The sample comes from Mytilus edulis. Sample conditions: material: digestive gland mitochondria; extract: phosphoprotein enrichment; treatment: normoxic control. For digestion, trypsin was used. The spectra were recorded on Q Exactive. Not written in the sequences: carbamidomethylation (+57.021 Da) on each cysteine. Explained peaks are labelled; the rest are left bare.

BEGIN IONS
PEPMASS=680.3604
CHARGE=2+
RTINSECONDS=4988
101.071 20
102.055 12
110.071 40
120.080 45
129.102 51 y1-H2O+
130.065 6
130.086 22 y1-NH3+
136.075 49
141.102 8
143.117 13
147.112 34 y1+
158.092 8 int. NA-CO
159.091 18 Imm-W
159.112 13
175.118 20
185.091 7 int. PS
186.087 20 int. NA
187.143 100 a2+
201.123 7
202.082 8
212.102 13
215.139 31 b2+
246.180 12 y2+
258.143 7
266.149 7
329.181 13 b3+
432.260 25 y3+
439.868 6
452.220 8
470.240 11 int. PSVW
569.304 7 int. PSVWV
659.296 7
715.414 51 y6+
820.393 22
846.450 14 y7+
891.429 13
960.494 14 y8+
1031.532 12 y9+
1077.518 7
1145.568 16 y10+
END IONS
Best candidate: TLNANMPSVWVK (99%)
PTMs: none; Calculated monoisotopic mass: 1358.7017 Da; Error: +3.4 ppm; Explained intensity: 59%; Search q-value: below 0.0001